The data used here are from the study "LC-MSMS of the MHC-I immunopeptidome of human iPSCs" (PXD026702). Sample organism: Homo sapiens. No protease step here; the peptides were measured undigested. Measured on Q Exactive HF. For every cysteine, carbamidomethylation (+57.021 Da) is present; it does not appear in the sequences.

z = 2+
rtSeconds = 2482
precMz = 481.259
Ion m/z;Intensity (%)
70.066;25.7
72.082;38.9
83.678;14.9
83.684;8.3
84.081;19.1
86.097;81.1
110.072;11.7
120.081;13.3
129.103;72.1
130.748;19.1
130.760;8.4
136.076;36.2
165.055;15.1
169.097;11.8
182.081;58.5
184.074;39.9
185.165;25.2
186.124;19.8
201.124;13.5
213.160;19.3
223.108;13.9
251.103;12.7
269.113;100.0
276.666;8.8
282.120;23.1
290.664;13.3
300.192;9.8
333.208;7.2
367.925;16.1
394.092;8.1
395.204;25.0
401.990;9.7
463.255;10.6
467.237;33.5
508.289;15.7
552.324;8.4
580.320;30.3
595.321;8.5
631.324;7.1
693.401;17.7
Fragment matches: immonium K-NH3 at 84.081 | immonium L/I at 86.097 | immonium H at 110.072 | immonium Y at 136.076 | b2-NH3 at 169.097 | y1 at 182.081 | b2 at 186.124 | int LS at 201.124 | y2-H2O at 251.103 | y2 at 269.113 | int SGH at 282.120 | b6^2 at 290.664 | int SGHI at 395.204 | b5 at 467.237 | a6 at 552.324 | b6 at 580.320 | b7 at 693.401
Call: GKSGHILSY (0.99)
Molecular formula: C43H68N12O13
Calculated mass: 960.5029 Da
Cleavages seen: 5 of 8
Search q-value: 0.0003
From protein: Nuclear receptor corepressor 1 (NCOR1, O75376)
Species: Homo sapiens
Order taken from the database: G1-K2, S3-H5